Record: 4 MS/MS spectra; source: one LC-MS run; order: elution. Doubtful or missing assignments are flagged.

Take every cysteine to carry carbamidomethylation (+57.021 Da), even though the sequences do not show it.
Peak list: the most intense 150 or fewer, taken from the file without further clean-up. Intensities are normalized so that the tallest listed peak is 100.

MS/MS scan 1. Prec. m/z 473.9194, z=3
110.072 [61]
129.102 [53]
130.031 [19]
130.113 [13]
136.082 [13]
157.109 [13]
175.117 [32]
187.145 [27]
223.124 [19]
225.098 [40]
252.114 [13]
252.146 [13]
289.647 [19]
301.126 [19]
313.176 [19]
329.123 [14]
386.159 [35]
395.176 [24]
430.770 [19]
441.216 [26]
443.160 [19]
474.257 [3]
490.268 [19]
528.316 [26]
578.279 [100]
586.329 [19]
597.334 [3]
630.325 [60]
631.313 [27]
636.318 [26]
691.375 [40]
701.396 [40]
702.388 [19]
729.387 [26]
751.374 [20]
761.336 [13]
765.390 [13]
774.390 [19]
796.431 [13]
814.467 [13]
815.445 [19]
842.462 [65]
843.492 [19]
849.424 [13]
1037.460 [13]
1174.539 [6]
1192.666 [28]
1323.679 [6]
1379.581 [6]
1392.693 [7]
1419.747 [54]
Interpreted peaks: 175.12 y1 +R, 441.22 y3 +EH, 578.28 y4 +H, 289.65 y4^2+, 691.38 y5 +L, 630.33 b6, 729.39 b7 +V, 842.46 b8 +L, 490.27 b9^2+ +H, 157.11 y1-18, 701.40 a7, 1419.75 parent, 110.07 immonium H
Sequences that fit:
1) TGRVESVLHEHR (highly likely)
Modifications: none | Matched intensity: 44% | Backbone bonds with an ion: 5 of 11 | Order taken from the database: T1-S6, E10-H11

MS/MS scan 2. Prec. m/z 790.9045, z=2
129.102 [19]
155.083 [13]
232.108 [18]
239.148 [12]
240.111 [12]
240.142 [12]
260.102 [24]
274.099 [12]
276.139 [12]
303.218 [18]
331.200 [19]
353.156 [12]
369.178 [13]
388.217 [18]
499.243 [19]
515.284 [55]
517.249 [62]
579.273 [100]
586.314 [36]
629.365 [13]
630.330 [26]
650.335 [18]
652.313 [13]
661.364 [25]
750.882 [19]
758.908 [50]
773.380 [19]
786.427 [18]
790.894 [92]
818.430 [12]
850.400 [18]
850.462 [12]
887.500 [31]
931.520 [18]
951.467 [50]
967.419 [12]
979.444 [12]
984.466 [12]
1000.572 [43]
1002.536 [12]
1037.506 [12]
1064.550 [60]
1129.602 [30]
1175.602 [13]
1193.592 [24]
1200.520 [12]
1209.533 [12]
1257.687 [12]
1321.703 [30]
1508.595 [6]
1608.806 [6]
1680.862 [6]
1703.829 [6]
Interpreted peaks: 579.27 y5, 951.47 y9, 1064.55 y10 +I, 1193.59 y11 +E, 1321.70 y12 +K, 661.36 y12^2+, 260.10 b2 +MQ, 517.25 b4 +KE, 630.33 b5 +I, 1002.54 b9, 129.10 y1-18, 586.31 y6-64, 786.43 y8-64, 1129.60 y11-64, 1175.60 y11-18, 499.24 b4-18, 232.11 a2, 790.89 parent^2+
Sequences that fit:
1) MQKEITSLAPSTM(+15.99)K (highly likely)
Modifications: oxidation on M13 | Matched intensity: 53% | Backbone bonds with an ion: 5 of 13 | Order taken from the database: M1-Q2, T6-A9, P10-K14

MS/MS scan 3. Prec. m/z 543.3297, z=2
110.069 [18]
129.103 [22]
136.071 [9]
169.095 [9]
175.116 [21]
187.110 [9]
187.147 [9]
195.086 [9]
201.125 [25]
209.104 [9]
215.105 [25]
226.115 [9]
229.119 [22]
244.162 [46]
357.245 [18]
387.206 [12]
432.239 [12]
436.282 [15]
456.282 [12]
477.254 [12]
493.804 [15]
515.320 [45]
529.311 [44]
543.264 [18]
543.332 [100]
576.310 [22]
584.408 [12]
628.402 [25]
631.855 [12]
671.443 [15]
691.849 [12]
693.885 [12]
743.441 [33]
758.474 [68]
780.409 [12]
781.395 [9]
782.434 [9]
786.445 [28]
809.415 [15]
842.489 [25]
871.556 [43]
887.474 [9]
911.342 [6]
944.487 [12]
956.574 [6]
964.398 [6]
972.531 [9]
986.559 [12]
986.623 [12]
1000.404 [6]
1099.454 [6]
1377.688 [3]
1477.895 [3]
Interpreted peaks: 244.16 y2 +PK, 357.25 y3 +I, 584.41 y5 +VK, 671.44 y6 +S, 758.47 y7 +S, 871.56 y8 +I, 436.28 y8^2+, 493.80 y9^2+ +D, 215.11 b2 +VD, 842.49 b8, 129.10 y1-18, 187.11 a2, 543.33 parent^2+
Sequences that fit:
1) VDISSVKIPK (almost certain)
Modifications: none | Matched intensity: 42% | Backbone bonds with an ion: 7 of 9 | Order taken from the database: V6-K7, P9-K10

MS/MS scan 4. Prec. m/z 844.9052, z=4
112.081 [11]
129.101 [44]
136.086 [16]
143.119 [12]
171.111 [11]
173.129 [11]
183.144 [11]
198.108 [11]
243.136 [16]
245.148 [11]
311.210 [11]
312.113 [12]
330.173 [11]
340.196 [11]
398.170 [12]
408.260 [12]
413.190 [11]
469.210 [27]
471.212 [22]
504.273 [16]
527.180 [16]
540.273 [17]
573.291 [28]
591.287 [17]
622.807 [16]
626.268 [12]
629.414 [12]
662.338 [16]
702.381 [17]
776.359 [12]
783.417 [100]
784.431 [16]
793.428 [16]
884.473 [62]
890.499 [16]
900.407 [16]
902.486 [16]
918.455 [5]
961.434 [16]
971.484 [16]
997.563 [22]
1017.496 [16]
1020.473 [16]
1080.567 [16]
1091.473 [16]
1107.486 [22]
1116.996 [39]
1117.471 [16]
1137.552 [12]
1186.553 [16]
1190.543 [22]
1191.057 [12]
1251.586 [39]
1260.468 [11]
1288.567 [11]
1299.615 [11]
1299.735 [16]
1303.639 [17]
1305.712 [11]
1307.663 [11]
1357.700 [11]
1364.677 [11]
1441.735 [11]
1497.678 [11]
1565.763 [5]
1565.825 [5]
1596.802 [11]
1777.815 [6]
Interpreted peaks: 783.42 y7, 884.47 y8 +T, 997.56 y9 +L, 1565.76 y13, 573.29 b5, 1117.00 b19^2+, 1190.54 b20^2+ +F, 918.46 b8-64, 1288.57 b22-18^2+, 527.18 int. TDYM(+15.99), 540.27 int. PLEEA
Sequences that fit:
1) IDKTDYM(+15.99)VGSYGPRPDEYEFLTPLEEAPK (about even)

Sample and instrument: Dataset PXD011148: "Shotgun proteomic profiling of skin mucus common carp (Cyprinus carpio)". Sample: Cyprinus carpio. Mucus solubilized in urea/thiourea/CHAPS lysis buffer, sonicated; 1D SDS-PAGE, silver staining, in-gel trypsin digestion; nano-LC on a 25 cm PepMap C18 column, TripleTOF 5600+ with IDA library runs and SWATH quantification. Sample details: material: skin mucus; treatment: Ichthyophthirius multifiliis exposure by cohabitation; time: 9 days post-exposure; group: exposed 9 days. The protease here was trypsin. The measurements were made on TripleTOF 5600.